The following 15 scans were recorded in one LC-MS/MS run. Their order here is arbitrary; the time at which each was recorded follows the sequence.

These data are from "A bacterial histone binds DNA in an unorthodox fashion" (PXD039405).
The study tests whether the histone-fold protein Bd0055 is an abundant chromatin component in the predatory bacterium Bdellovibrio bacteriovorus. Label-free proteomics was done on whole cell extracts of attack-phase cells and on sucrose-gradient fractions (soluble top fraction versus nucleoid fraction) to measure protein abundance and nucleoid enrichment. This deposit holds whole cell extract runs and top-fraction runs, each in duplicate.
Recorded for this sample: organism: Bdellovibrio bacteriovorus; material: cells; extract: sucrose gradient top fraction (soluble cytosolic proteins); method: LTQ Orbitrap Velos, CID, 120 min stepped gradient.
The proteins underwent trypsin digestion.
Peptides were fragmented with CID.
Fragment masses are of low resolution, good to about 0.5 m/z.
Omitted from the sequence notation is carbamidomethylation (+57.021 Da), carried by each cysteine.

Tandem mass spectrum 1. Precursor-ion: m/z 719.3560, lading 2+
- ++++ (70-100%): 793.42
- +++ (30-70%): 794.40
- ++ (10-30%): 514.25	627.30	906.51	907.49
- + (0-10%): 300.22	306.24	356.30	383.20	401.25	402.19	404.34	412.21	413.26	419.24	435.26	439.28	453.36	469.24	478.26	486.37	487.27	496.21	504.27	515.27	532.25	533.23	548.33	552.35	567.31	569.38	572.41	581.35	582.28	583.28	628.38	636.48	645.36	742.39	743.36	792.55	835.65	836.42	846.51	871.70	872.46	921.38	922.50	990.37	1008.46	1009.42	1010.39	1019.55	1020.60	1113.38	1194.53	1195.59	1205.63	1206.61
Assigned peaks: b4-H2O 401.25, b4-H2O isotope 402.19, b4 419.24, a5 504.27, b5-H2O 514.25, b5 532.25, b5 isotope 533.23, y4 567.31, b6-H2O 627.30, b6-H2O isotope 628.38, b6 645.36, y6 793.42, y6 isotope 794.40, y7 906.51, y7 isotope 907.49, y8 1019.55, y8 isotope 1020.60, y10 1205.63, y10 isotope 1206.61
Rank 1: MTGEILPEYQTR
Confidence in the match: near certain, 99%
RT (min): 90.4

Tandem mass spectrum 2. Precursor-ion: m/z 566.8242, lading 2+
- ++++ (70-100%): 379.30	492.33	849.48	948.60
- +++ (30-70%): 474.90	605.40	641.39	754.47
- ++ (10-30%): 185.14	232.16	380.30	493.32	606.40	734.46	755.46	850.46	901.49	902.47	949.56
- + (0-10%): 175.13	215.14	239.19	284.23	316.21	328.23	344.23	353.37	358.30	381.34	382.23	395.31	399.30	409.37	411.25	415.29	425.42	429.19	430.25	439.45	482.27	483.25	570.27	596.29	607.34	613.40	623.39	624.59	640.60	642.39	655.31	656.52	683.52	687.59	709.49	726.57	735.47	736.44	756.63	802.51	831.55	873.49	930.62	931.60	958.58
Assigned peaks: y1 175.13, b2 185.14, y2-NH3 215.14, y2 232.16, b3 284.23, y3 379.30, y3 isotope 380.30, b4 399.30, y7^2 425.42, y8^2 474.90, y4 492.33, y4 isotope 493.32, y5 605.40, y5 isotope 606.40, a6 613.40, b6-H2O 623.39, b6-H2O isotope 624.59, b6 641.39, b6 isotope 642.39, y6 734.46, y6 isotope 735.47, b7 754.47, b7 isotope 755.46, y7-H2O 831.55, y7 849.48, y7 isotope 850.46, b8 901.49, b8 isotope 902.47, y8 948.60, y8 isotope 949.56, b9 958.58
Rank 1: ALVDELLFGR
Confidence in the match: near certain, 99%
RT (min): 129.1

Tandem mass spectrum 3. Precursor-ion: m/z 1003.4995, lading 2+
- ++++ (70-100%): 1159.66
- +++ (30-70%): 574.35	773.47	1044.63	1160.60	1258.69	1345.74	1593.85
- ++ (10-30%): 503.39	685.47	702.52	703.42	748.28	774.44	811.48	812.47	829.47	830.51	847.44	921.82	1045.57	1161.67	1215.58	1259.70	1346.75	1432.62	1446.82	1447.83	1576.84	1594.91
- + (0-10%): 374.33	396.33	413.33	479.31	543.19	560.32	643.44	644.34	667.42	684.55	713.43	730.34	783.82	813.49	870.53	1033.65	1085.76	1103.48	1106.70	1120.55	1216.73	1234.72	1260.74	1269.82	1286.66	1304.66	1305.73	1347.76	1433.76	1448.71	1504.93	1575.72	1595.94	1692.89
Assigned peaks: y3 374.33, b5-NH3 396.33, b5 413.33, y4 503.39, b6-NH3 543.19, b6 560.32, y5 574.35, b7-H2O 643.44, y6-NH3 685.47, y6 702.52, y6 isotope 703.42, b8-H2O 730.34, b8 748.28, y7 773.47, y7 isotope 774.44, b9-H2O 829.47, b9 847.44, b11 1033.65, y10 1044.63, y10 isotope 1045.57, b12-NH3 1103.48, b12 1120.55, y11 1159.66, y11 isotope 1160.60, b13-H2O 1215.58, b13-H2O isotope 1216.73, y12 1258.69, y12 isotope 1259.70, b14-H2O 1286.66, b14 1304.66, b14 isotope 1305.73, y13 1345.74, y13 isotope 1346.75, b15 1432.62, b15 isotope 1433.76, y14 1446.82, y14 isotope 1447.83, y15-H2O 1575.72, y15-NH3 1576.84, y15 1593.85, y15 isotope 1594.91, y16 1692.89
Rank 1: GAANVM[+15.9949]TSVDASLAQAENLK
Confidence in the match: near certain, 99%
RT (min): 113.8

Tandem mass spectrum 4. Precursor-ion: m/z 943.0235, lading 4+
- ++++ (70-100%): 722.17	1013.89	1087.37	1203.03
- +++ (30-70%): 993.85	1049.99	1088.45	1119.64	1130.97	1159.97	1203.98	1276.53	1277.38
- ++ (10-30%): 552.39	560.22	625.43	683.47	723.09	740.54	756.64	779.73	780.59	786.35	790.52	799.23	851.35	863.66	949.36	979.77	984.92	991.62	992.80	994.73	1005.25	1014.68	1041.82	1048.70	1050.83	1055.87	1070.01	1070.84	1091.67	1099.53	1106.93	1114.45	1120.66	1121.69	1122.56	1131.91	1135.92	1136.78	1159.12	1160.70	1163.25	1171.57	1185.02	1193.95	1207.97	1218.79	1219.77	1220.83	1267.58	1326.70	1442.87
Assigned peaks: b12^2 683.47, y13^2 722.17, y14^2 779.73, b15^2 799.23, y17^2 949.36, b9 991.62, b9 isotope 992.80, b18^2 993.85, y18^2 1013.89, y9 1048.70, b19^2 1049.99, y19^2 1087.37, a10 or y29^3 1091.67, b20^2 1106.93, y10 or b10 1119.64, y20^2 1130.97, y21^2 1159.12, y22^2 1203.03, b11 1218.79, b11 isotope 1219.77, y23^2 1276.53, y13 1442.87
Rank 1: IGLTIHQLDQVM[+15.9949]SGSFELLIDPLIANFQAEALKK
Confidence in the match: very likely, 90%
RT (min): 138.2

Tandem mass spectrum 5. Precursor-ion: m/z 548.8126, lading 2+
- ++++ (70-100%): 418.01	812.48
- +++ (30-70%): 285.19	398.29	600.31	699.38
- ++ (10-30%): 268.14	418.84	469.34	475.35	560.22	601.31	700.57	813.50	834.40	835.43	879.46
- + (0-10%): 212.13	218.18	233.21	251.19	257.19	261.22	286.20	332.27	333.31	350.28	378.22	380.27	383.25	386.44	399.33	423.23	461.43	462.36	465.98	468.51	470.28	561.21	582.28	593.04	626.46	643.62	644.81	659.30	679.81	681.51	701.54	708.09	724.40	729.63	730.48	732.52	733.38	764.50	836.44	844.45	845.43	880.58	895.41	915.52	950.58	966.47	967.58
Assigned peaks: y2 218.18, a2 257.19, b2-NH3 268.14, b2 285.19, b3-H2O 380.27, b3 398.29, b3 isotope 399.33, a4 469.34, y9^2 475.35, y6-H2O 582.28, y6 600.31, y6 isotope 601.31, y7 699.38, y7 isotope 700.57, b7 764.50, y8 812.48, y8 isotope 813.50, b8 879.46, b8 isotope 880.58, b9 950.58
Rank 1: FHLVPAVDAK
Confidence in the match: near certain, 99%
RT (min): 73.2

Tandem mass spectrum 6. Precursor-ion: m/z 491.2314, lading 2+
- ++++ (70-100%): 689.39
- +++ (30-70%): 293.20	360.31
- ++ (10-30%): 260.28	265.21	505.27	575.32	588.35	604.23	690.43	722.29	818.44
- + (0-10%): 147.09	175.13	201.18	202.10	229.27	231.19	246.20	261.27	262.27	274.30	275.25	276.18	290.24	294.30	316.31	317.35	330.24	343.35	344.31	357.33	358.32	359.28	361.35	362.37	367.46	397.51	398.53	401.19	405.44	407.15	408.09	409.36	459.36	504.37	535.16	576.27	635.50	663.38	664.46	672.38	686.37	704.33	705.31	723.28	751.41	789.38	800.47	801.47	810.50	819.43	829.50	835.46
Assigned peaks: y1 147.09, y2 260.28, a2 265.21, b2 293.20, y3-H2O 357.33, b3 407.15, y4 504.37, y5 575.32, y5 isotope 576.27, y6-NH3 672.38, y6 689.39, y6 isotope 690.43, b6-H2O 704.33, b6-NH3 705.31, b6 722.29, b6 isotope 723.28, y7-H2O 800.47, y7 818.44, y7 isotope 819.43, b7 835.46
Rank 1: YENAEDIK
Confidence in the match: near certain, 99%
RT (min): 41.2

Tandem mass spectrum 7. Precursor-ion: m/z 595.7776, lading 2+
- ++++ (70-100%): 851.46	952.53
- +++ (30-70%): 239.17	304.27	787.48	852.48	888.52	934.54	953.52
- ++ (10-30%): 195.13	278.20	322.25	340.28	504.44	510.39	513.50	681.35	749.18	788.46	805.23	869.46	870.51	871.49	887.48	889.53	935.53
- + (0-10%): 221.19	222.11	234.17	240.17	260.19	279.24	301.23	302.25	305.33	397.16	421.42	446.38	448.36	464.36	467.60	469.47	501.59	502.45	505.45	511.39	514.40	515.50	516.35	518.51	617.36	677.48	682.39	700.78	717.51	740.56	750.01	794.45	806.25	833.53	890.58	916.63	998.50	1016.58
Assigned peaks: b2-H2O 221.19, b2 239.17, y2 304.27, b3-H2O 322.25, b3 340.28, b4 397.16, b5 510.39, b5 isotope 511.39, y5 681.35, y5 isotope 682.39, b7-H2O 740.56, y6 794.45, y7-H2O 833.53, y7 851.46, y7 isotope 852.48, b8-H2O 869.46, b8 887.48, y8 952.53, y8 isotope 953.52, b9-H2O 998.50, b9 1016.58
Rank 1: THTGITM[+15.9949]EER
Confidence in the match: near certain, 99%
RT (min): 27.7

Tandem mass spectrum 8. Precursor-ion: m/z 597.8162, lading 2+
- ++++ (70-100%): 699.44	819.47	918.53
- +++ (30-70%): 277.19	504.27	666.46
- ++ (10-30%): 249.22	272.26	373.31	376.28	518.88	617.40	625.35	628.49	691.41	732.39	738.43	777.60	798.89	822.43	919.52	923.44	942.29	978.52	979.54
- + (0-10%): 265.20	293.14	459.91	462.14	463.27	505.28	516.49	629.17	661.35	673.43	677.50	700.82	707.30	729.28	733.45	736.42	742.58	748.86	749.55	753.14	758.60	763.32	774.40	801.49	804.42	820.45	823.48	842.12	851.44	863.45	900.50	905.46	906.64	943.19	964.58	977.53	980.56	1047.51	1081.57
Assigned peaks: a2 249.22, y2 272.26, b2 277.19, y3 373.31, b3 376.28, y8^2 459.91, b4 463.27, y4 504.27, y4 isotope 505.28, y5 617.40, b6-H2O 673.43, b6 691.41, y6 732.39, y6 isotope 733.45, y7-H2O 801.49, b7-H2O 804.42, y7 819.47, y7 isotope 820.45, b7 822.43, b7 isotope 823.48, y8-H2O 900.50, b8-H2O 905.46, y8 918.53, y8 isotope 919.52, b8 923.44, y9 1081.57
Rank 1: IYVSDIMTPR
Confidence in the match: near certain, 99%
RT (min): 100.2

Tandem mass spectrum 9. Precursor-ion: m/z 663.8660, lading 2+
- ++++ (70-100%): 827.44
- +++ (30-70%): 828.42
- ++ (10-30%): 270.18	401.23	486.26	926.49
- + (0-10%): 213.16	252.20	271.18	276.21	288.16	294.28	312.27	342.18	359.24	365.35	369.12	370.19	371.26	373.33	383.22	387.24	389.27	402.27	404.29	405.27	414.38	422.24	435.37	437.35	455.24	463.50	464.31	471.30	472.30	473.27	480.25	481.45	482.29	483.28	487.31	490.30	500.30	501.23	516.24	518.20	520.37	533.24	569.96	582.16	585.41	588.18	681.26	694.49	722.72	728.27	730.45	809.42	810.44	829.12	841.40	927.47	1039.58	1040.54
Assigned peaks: b3-H2O 270.18, b3 288.16, y3-H2O 371.26, a4 373.33, b4-H2O 383.22, y3 389.27, b4 401.23, b4 isotope 402.27, y7^2 414.38, a5 472.30, b5-H2O 482.29, b5-H2O isotope 483.28, y4 486.26, y4 isotope 487.31, b5 500.30, b5 isotope 501.23, y9^2 520.37, y10^2 569.96, y7-H2O 809.42, y7 827.44, y7 isotope 828.42, y8 926.49, y8 isotope 927.47, y9 1039.58, y9 isotope 1040.54
Rank 1: STVIVPEDPNKK
Confidence in the match: near certain, 99%
RT (min): 46.6

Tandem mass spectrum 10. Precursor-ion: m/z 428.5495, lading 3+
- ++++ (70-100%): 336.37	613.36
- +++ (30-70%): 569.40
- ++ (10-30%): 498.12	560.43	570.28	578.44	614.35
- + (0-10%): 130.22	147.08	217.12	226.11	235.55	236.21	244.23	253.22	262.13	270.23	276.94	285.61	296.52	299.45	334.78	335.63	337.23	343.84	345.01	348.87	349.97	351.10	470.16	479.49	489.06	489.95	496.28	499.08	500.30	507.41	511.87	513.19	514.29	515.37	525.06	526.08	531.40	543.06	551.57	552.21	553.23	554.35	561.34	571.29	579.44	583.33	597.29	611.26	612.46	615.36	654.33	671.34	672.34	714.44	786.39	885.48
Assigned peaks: y1 147.08, y2-H2O 244.23, b2-NH3 253.22, y2 262.13, b2 270.23, y5^2 285.61, y6^2 336.37, y4-NH3 496.28, b9^2 511.87, y4 513.19, y4 isotope 514.29, y5-NH3 553.23, b10-H2O^2 560.43, b10^2 569.40, b5 613.36, b5 isotope 614.35, y6 671.34, y6 isotope 672.34, b6 714.44, y7 786.39
Rank 1: IREVDTGNHDK
Confidence in the match: near certain, 99%
RT (min): 24.7

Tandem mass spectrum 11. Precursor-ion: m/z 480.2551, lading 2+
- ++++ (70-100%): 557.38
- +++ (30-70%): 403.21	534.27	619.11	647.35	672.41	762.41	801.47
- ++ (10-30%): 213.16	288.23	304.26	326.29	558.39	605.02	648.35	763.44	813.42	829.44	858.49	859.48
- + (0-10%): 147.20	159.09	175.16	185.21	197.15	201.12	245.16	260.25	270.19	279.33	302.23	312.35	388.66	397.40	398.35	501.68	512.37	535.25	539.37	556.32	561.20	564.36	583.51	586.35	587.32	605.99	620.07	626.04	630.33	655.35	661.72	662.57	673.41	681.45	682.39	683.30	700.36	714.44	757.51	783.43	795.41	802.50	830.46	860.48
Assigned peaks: y1 147.20, b2 159.09, b3 288.23, b4 403.21, y5-H2O 539.37, y5 557.38, y5 isotope 558.39, y6-NH3 655.35, y6 672.41, y6 isotope 673.41, b7-H2O 682.39, b7-H2O isotope 683.30, b7 700.36, y7-H2O 783.43, b8-H2O 795.41, y7 801.47, y7 isotope 802.50, b8 813.42, y8 858.49
Rank 1: TGEDPSLLK
Confidence in the match: near certain, 99%
RT (min): 58.2

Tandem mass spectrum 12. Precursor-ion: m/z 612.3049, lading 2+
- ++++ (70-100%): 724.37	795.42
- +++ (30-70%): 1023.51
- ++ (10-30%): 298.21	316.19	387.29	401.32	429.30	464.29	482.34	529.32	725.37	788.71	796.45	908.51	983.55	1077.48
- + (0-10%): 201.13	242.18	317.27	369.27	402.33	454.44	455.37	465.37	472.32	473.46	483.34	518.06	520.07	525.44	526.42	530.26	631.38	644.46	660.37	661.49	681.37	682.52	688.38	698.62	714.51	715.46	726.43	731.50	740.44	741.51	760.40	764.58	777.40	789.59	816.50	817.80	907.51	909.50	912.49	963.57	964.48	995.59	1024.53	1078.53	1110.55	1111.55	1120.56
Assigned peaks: b2 201.13, y2-H2O 242.18, b3-H2O 298.21, b3 316.19, y3 317.27, a4 401.32, b4 429.30, y4 464.29, y4 isotope 465.37, a5 472.32, b5-H2O 482.34, b5-H2O isotope 483.34, b6 631.38, y6 724.37, y6 isotope 725.37, b7 760.40, y7-H2O 777.40, y7 795.42, y7 isotope 796.45, b8 907.51, y8 908.51, y8 isotope 909.50, b9 964.48, y9 1023.51, y9 isotope 1024.53, b10 1077.48, b10 isotope 1078.53, y10 1110.55, y10 isotope 1111.55
Rank 1: LSDLAMEM[+15.9949]GLK
Confidence in the match: near certain, 99%
RT (min): 85.4

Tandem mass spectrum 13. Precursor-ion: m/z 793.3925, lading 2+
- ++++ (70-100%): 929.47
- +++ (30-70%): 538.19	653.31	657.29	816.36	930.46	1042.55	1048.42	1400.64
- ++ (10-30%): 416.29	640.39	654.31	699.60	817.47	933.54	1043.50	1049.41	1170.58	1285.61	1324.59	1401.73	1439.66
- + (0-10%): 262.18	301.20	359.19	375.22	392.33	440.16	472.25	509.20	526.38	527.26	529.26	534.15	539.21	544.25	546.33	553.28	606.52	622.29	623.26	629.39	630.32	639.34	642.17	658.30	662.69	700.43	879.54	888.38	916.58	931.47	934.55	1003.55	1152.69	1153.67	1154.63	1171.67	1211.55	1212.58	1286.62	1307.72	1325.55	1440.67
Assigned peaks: y2 262.18, b3 301.20, y3 375.22, b4 416.29, b5-NH3 527.26, y4 538.19, y4 isotope 539.21, b5 544.25, b6-H2O 639.34, y5 653.31, y5 isotope 654.31, b6 657.29, b6 isotope 658.30, y6 816.36, y6 isotope 817.47, y7 929.47, y7 isotope 930.46, b8 933.54, b8 isotope 934.55, y8 1042.55, y8 isotope 1043.50, b9 1048.42, b9 isotope 1049.41, y9-H2O 1152.69, y9 1170.58, y9 isotope 1171.67, b10 1211.55, b10 isotope 1212.58, y10 1285.61, y10 isotope 1286.62, b11-NH3 1307.72, b11 1324.59, b11 isotope 1325.55, y11 1400.64, y11 isotope 1401.73, b12 1439.66, b12 isotope 1440.67
Rank 1: GKDDQILYDYLDK
Confidence in the match: near certain, 99%
RT (min): 107.9

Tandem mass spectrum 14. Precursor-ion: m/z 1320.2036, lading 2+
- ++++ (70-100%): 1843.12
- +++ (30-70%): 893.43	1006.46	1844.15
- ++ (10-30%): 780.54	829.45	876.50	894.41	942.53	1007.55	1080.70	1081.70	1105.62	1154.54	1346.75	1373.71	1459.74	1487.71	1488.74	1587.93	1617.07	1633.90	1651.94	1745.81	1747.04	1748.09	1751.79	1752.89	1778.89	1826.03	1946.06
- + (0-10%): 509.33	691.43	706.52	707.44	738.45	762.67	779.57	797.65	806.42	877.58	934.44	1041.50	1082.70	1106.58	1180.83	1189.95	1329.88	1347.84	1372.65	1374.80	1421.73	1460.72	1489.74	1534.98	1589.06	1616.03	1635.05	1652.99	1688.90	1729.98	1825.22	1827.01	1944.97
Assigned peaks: y5 691.43, b7-H2O 779.57, b7-NH3 780.54, b7 797.65, y6 806.42, b8-H2O 876.50, y7 893.43, y7 isotope 894.41, b9-NH3 934.44, y8 1006.46, y8 isotope 1007.55, y9 1105.62, y9 isotope 1106.58, b11 1180.83, y11 1346.75, y11 isotope 1347.84, b13 1421.73, y12 1459.74, y12 isotope 1460.72, b14 1534.98, y13 1587.93, y13 isotope 1589.06, b15-H2O 1616.03, b15 1633.90, b15 isotope 1635.05, y14 1688.90, b16-NH3 1729.98, y15 1745.81, b16 1747.04, b16 isotope 1748.09, y16-NH3 1826.03, y16-NH3 isotope 1827.01, y16 1843.12, y16 isotope 1844.15
Rank 1: ILIQNNTPGTQIQLVISDWNM[+15.9949]PK
Confidence in the match: near certain, 99%
RT (min): 128.1

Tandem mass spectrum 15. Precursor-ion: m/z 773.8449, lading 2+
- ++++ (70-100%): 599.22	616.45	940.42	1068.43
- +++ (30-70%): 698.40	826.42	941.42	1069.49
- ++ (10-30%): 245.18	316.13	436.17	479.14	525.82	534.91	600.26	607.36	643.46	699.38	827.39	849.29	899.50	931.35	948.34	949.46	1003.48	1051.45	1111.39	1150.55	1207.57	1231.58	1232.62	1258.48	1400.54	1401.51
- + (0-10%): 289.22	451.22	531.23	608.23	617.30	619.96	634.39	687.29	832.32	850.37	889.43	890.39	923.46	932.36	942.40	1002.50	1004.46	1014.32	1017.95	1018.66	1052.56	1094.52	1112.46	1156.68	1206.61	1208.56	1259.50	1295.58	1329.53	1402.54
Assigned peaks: b2 245.18, y3 289.22, b3 316.13, y4 436.17, a4 451.22, b4 479.14, y9^2 534.91, y5 599.22, y5 isotope 600.26, y10^2 616.45, y6 698.40, y6 isotope 699.38, y7 826.42, y7 isotope 827.39, b7-NH3 832.32, b7 849.29, b7 isotope 850.37, y8-NH3 923.46, b8-NH3 931.35, b8-NH3 isotope 932.36, y8 940.42, y8 isotope 941.42, b8 948.34, b8 isotope 949.46, y9-NH3 1051.45, y9-NH3 isotope 1052.56, y9 1068.43, y9 isotope 1069.49, b9-NH3 1094.52, b9 1111.39, b9 isotope 1112.46, y10 1231.58, y10 isotope 1232.62, b10 1258.48, b10 isotope 1259.50, b11 1329.53, b12 1400.54, b12 isotope 1401.51
Rank 1: DEAYQNQVYM[+15.9949]AAK
Confidence in the match: near certain, 99%
RT (min): 71.3